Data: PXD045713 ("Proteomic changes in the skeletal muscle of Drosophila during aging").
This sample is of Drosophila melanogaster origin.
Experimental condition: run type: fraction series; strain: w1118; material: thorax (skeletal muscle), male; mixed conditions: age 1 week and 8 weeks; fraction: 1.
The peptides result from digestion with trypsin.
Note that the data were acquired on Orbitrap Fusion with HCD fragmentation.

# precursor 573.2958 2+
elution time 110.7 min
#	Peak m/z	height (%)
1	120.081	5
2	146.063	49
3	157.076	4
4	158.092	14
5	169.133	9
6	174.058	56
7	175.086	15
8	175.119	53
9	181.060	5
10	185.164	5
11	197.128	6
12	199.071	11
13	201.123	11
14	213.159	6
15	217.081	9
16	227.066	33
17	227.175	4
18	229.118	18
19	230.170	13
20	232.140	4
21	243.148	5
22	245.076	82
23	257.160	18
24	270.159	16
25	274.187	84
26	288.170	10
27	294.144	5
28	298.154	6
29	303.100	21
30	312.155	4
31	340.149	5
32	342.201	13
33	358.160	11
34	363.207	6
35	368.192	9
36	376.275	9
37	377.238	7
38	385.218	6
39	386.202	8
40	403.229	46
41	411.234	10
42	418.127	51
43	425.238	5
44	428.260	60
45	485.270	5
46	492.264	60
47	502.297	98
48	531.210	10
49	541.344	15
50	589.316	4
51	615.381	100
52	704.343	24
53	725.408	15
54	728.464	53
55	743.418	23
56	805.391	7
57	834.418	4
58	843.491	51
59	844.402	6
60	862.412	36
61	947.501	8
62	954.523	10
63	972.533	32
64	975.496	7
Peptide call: [Acetyl]-MEDLLVEVR, 99%
Modifications: acetylation on the N-terminus | Chemical formula: C49H84N12O17S | Precursor mass error: -2.4 ppm | Matched intensity: 69% | Organism: Drosophila melanogaster | Order not shown by the fragments: none
Annotation:
175.119 → y1
274.187 → y2
403.229 → y3
502.297 → y4
615.381 → y5
728.464 → y6
843.491 → y7
972.533 → y8
174.058 → b1
303.100 → b2
418.127 → b3
531.210 → b4
158.092 → y1-NH3
257.160 → y2-NH3
385.218 → y3-H2O
386.202 → y3-NH3
485.270 → y4-NH3
954.523 → y8-H2O
146.063 → a1
185.164 → internal LV-CO
201.123 → internal DL-CO
213.159 → internal LV
217.081 → internal ED-CO
227.066 → internal ED-H2O
227.175 → internal LL
229.118 → internal DL
245.076 → internal ED
340.149 → internal EDL-H2O
342.201 → internal DLL
358.160 → internal EDL